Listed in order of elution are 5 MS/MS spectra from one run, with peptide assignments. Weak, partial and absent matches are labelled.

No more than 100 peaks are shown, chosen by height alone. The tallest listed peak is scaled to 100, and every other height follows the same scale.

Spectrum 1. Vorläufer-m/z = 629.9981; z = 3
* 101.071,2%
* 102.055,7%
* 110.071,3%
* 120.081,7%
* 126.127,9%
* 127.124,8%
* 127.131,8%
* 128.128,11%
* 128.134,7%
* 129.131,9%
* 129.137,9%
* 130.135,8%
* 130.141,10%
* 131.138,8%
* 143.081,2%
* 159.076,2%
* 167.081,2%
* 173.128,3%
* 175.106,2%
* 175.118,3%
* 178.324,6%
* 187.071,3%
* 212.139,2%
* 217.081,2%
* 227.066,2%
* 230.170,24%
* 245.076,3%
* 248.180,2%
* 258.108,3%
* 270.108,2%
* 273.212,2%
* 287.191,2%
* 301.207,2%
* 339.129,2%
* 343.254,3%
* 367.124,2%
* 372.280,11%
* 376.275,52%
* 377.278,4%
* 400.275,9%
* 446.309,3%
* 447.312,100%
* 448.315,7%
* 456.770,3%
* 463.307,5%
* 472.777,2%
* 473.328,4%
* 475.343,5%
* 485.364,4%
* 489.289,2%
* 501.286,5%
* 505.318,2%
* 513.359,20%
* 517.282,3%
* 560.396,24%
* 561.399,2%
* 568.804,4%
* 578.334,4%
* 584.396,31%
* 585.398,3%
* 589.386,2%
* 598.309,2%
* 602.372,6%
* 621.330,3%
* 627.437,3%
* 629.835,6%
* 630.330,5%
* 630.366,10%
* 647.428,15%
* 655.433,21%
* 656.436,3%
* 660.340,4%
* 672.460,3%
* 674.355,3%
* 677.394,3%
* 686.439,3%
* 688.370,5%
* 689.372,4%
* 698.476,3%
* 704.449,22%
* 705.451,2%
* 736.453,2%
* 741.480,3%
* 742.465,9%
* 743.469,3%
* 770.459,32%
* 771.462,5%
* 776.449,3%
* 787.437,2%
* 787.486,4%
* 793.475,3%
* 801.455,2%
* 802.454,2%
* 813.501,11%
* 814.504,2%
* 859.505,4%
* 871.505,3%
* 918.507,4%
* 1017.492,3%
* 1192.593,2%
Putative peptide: (+229.16)-GILAADES(+79.97)VGSMAK(+229.16) as its M+1 isotope (confidence 60%); or (+229.16)-GILAADESVGS(+79.97)MAK(+229.16) as its M+1 isotope (confidence 30%)
These differ only in where the modification sits.
Neutral mass: 1886.972 Da (M+1 peak)
What each peak is for the leading candidate: 376.28: y1 +K(+229.16), 447.31: y2 +A, 287.19: b1 +(+229.16)-G, 400.28: b2 +I, 513.36: b3 +L, 584.40: b4 +A, 655.43: b5 +A, 770.46: b6 +D, 372.28: a2, 485.36: a3, 627.44: a5, 742.47: a6, 143.08: int(AA), 159.08: int(AD-CO), 187.07: int(AD), 217.08: int(DE-CO), 227.07: int(DE-H2O), 245.08: int(DE), 258.11: int(AAD), 102.06: E immonium, 230.17: intact tag, 126.13: reporter, 127.12: reporter, 127.13: reporter, 128.13: reporter, 128.13: reporter, 129.13: reporter, 129.14: reporter, 130.14: reporter, 130.14: reporter, 131.14: reporter, 377.28: y1 isotope, 448.32: y2 isotope, 585.40: b4 isotope, 656.44: b5 isotope, 743.47: a6 isotope, 771.46: b6 isotope

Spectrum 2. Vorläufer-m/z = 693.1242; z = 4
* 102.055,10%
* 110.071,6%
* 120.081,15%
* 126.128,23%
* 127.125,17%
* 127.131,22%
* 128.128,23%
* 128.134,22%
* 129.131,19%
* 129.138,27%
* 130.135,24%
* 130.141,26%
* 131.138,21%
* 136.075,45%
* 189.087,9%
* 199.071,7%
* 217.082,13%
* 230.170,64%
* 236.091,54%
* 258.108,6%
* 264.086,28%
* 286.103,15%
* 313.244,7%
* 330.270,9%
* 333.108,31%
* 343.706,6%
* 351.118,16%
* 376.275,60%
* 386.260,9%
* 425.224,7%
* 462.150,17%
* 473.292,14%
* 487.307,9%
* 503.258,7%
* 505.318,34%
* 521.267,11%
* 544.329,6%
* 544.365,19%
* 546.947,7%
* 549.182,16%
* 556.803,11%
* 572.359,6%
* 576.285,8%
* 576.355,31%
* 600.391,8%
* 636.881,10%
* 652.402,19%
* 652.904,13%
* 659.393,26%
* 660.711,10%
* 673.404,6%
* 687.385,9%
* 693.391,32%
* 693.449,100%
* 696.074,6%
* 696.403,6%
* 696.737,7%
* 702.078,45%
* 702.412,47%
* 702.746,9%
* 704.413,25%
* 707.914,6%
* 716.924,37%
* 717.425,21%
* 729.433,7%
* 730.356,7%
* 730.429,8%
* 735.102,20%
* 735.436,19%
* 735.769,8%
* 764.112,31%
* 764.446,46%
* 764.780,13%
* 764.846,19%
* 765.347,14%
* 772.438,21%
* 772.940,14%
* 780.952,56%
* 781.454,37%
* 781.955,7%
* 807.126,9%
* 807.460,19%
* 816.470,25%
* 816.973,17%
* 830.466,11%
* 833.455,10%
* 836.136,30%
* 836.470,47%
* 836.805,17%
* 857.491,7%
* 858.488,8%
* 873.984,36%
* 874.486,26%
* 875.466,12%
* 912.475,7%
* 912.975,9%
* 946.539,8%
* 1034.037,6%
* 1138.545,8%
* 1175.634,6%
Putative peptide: (+229.16)-YSESVK(+100.02)DAQEK(+229.16)LEQAEK(+229.16) (confidence 85%); or anything else (confidence 15%)
Elemental formula: C112[13C]12H200N25[15N]3O42
Precursor mass error: -0.4 ppm
Intensity explained: 48%
Backbone bonds with an ion: 11 of 16
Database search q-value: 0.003
Neutral mass: 2768.468 Da
Stretches of unproven order: Y1-K6
What each peak is: 376.28: y1 +K(+229.16), 505.32: y2 +E, 576.36: y3 +A, 704.41: y4 +Q, 833.46: y5 +E, 946.54: y6 +L, 652.40: y7^2+ +K(+229.16), 716.92: y8^2+ +E, 780.95: y9^2+ +Q, 816.47: y10^2+ +A, 873.98: y11^2+ +D, 1138.55: b7, 912.48: b11^2+, 487.31: y2-H2O, 687.39: y4-NH3, 343.71: y4-H2O^2+, 707.91: y8-H2O^2+, 772.44: y9-NH3^2+, 807.46: y10-H2O^2+, 503.26: b6-H2O^2+, 600.39: int(EK(+229.16)L), 729.43: int(EK(+229.16)LE), 102.06: E immonium, 136.08: Y immonium, 230.17: intact tag, 126.13: reporter, 127.13: reporter, 127.13: reporter, 128.13: reporter, 128.13: reporter, 129.13: reporter, 129.14: reporter, 130.14: reporter, 130.14: reporter, 131.14: reporter, 652.90: y7^2+ isotope, 717.43: y8^2+ isotope, 772.94: y9-NH3^2+ isotope, 781.45: y9^2+ isotope, 781.96: y9^2+ 2nd isotope, 816.97: y10^2+ isotope, 874.49: y11^2+ isotope, 912.98: b11^2+ isotope

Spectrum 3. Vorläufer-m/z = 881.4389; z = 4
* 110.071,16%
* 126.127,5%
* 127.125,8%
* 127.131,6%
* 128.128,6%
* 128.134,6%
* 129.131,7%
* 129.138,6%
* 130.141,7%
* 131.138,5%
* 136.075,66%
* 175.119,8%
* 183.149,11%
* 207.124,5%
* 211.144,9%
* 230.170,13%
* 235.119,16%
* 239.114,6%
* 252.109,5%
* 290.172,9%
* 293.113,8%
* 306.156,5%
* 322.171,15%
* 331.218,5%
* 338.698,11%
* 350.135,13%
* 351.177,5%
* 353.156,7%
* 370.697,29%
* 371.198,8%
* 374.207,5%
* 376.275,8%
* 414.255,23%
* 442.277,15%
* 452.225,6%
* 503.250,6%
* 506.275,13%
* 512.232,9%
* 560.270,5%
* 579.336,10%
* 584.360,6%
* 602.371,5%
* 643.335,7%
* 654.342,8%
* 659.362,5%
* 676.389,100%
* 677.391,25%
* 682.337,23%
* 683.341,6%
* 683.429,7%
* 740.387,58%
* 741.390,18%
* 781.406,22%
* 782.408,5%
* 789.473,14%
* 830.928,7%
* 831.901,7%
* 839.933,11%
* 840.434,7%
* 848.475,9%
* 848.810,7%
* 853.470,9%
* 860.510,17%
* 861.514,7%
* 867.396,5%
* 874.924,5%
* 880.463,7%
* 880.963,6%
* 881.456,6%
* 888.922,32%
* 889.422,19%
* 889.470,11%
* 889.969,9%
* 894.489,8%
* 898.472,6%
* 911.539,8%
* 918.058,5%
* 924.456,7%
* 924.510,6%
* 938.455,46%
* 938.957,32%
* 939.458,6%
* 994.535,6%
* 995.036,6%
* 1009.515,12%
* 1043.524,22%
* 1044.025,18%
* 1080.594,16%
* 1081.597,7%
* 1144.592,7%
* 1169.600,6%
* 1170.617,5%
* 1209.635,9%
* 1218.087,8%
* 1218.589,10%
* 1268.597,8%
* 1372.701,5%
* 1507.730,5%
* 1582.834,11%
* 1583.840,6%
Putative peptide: (+229.16)-TT(+79.97)GIVLDSGDGVTHNVPIYEGYALPHAIM(+15.99)R as its M+1 isotope (confidence 90%); or (+229.16)-T(+79.97)TGIVLDSGDGVTHNVPIYEGYALPHAIM(+15.99)R as its M+1 isotope (confidence 10%)
These differ only in where the modification sits.
Elemental formula: C150[13C]4H243N39[15N]O50PS
Intensity explained: 92%
Backbone bonds with an ion: 19 of 29
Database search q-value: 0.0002
Neutral mass: 3521.726 Da (M+1 peak)
Stretches of unproven order: G3-I4, S8-D10, G11-H14, P17-I18, Y19-E20, A27-M29
What each peak is for the leading candidate: 175.12: y1 +R, 506.28: y4 +AIM(+15.99), 643.34: y5 +H, 322.17: y5^2+, 740.39: y6 +P, 370.70: y6^2+, 853.47: y7 +L, 924.51: y8 +A, 1144.59: y10 +GY, 331.22: b1 +(+229.16)-T, 512.23: b2 +T(+79.97), 682.34: b4 +GI, 781.41: b5 +V, 894.49: b6 +L, 1009.52: b7 +D, 1268.60: b10 +SGD, 831.90: b14^2+, 888.92: b15^2+ +N, 938.46: b16^2+ +V, 1043.52: b18^2+ +PI, 1218.09: b21^2+ +YEG, 442.28: y4-CH4SO, 579.34: y5-CH4SO, 290.17: y5-CH4SO^2+, 676.39: y6-CH4SO, 338.70: y6-CH4SO^2+, 789.47: y7-CH4SO, 860.51: y8-CH4SO, 1080.59: y10-CH4SO, 1209.64: y11-CH4SO, 1372.70: y12-CH4SO, 1582.83: y14-CH4SO, 414.26: b2-H3PO4, 584.36: b4-H3PO4, 683.43: b5-H3PO4, 911.54: b7-H3PO4, 1507.73: b13-H2O, 839.93: b15-H3PO4^2+, 889.47: b16-H3PO4^2+, 994.54: b18-H3PO4^2+, 654.34: a4, 183.15: int(PI-CO), 207.12: int(PH-CO), 211.14: int(PI), 235.12: int(PH), 239.11: int(TH), 252.11: int(HN), 293.11: int(YE), 306.16: int(PHA), 350.14: int(YEG), 351.18: int(HNV), 353.16: int(THN), 374.21: int(PIY), 452.23: int(VTHN), 503.25: int(PIYE), 560.27: int(PIYEG), 110.07: H immonium, 136.08: Y immonium, 230.17: intact tag, 126.13: reporter, 127.13: reporter, 127.13: reporter, 128.13: reporter, 128.13: reporter, 129.13: reporter, 129.14: reporter, 130.14: reporter, 131.14: reporter, 371.20: y6^2+ isotope, 677.39: y6-CH4SO isotope, 683.34: b4 isotope, 741.39: y6 isotope, 782.41: b5 isotope, 840.43: b15-H3PO4^2+ isotope, 861.51: y8-CH4SO isotope, 889.42: b15^2+ isotope, 889.97: b16-H3PO4^2+ isotope, 938.96: b16^2+ isotope, 939.46: b16^2+ 2nd isotope, 995.04: b18-H3PO4^2+ isotope, 1044.03: b18^2+ isotope, 1081.60: y10-CH4SO isotope, 1218.59: b21^2+ isotope, 1583.84: y14-CH4SO isotope

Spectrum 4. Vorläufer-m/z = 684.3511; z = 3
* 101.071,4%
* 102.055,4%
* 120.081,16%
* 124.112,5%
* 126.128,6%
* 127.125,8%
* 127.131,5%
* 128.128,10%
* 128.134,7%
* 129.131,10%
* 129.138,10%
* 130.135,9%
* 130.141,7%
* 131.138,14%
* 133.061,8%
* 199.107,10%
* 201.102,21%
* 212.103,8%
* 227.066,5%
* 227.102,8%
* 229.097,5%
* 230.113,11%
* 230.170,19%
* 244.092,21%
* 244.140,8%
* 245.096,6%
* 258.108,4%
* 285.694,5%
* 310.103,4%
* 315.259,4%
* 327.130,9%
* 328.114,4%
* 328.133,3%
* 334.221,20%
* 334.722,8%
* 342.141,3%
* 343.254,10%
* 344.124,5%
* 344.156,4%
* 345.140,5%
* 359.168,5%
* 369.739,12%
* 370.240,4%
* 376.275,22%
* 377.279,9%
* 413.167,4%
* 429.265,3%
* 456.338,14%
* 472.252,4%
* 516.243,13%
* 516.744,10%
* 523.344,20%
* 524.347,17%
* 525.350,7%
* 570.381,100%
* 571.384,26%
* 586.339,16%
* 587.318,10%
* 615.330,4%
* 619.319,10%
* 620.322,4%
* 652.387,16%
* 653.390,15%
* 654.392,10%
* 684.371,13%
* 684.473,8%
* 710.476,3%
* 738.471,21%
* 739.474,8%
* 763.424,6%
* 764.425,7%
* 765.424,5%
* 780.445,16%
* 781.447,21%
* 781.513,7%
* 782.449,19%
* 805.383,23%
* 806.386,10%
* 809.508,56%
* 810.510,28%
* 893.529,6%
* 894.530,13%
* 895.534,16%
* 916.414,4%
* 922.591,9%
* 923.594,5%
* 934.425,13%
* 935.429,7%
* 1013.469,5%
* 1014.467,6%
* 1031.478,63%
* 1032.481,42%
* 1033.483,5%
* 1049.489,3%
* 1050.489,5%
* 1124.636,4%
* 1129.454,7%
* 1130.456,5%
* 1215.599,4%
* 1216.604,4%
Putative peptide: (+229.16)-ILNPAAIPEGQ(+0.98)FIDS(+79.97)R (confidence 90%)
Elemental formula: C86[13C]4H145N21[15N]O30P
Precursor mass error: -1.2 ppm
Intensity explained: 59%
Backbone bonds with an ion: 6 of 15
Neutral mass: 2050.031 Da
Stretches of unproven order: P4-A5, P8-R16
What each peak is: 1129.45: y9, 343.25: b1 +(+229.16)-I, 456.34: b2 +L, 570.38: b3 +N, 738.47: b5 +PA, 809.51: b6 +A, 922.59: b7 +I, 244.14: y2-H3PO4, 359.17: y3-H3PO4, 472.25: y4-H3PO4, 619.32: y5-H3PO4, 805.38: y7-H3PO4, 934.43: y8-H3PO4, 1031.48: y9-H3PO4, 516.24: y9-H3PO4^2+, 1215.60: y11-H3PO4, 315.26: a1, 710.48: a5, 781.51: a6, 199.11: int(PE-CO), 212.10: int(NP), 227.10: int(PE), 413.17: int(PEGQ(+0.98)), 102.06: E immonium, 120.08: F immonium, 230.17: intact tag, 126.13: reporter, 127.13: reporter, 127.13: reporter, 128.13: reporter, 128.13: reporter, 129.13: reporter, 129.14: reporter, 130.14: reporter, 130.14: reporter, 131.14: reporter, 516.74: y9-H3PO4^2+ isotope, 571.38: b3 isotope, 620.32: y5-H3PO4 isotope, 739.47: b5 isotope, 806.39: y7-H3PO4 isotope, 810.51: b6 isotope, 923.59: b7 isotope, 935.43: y8-H3PO4 isotope, 1032.48: y9-H3PO4 isotope, 1033.48: y9-H3PO4 2nd isotope, 1130.46: y9 isotope, 1216.60: y11-H3PO4 isotope

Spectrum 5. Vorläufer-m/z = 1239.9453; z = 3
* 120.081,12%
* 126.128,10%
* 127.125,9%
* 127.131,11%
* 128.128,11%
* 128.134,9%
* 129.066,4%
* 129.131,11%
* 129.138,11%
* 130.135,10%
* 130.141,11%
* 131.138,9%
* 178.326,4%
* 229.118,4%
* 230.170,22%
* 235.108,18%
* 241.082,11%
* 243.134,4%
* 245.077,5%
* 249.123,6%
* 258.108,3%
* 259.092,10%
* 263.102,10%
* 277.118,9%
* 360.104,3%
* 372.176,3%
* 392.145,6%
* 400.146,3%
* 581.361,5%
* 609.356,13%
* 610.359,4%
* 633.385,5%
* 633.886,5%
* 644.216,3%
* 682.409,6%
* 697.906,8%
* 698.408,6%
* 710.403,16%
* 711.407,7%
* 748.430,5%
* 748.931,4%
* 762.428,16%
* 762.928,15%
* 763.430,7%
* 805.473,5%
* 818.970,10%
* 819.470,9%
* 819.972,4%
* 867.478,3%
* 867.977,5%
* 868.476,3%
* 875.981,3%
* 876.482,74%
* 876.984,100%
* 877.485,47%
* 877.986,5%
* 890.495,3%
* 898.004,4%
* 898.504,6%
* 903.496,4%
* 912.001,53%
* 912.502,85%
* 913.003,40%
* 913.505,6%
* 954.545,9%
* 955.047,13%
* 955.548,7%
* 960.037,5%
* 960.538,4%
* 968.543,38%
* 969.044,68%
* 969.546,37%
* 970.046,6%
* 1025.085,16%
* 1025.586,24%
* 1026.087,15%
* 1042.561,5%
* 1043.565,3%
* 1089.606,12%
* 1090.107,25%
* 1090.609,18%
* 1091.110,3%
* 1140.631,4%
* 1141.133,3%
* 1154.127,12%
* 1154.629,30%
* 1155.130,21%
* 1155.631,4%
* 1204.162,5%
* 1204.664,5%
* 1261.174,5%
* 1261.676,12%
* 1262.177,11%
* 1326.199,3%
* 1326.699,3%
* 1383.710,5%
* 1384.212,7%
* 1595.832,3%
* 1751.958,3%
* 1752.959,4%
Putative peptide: (+229.16)-ITPTQQQQQIQLDAQAAQQLQY(+79.97)GGT(+79.97)VGTVGR as its M+2 isotope (confidence 25%); or (+229.16)-ITPTQQQQQIQLDAQAAQQLQY(+79.97)GGTVGT(+79.97)VGR as its M+2 isotope (confidence 20%); or anything else (confidence 55%)
These differ only in where the modification sits.
Neutral mass: 3716.814 Da (M+2 peak)
What each peak is for the leading candidate: 898.50: b6, 1154.63: b8 +QQ, 1751.96: b13, 230.17: intact tag, 126.13: reporter, 127.13: reporter, 127.13: reporter, 128.13: reporter, 128.13: reporter, 129.13: reporter, 129.14: reporter, 130.14: reporter, 130.14: reporter, 131.14: reporter, 1155.63: b8 isotope, 1752.96: b13 isotope

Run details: Organism of origin: Mus musculus. Conditions of this sample: strain: C57BL/6J; material: quadriceps muscle; extract: TiO2 phosphopeptide enrichment (acetyl-lysine flow-through); sex: female; mixed groups: young, aged, aged + Corylin, pooled reference. Enzyme: trypsin. Measured on Orbitrap Fusion Lumos.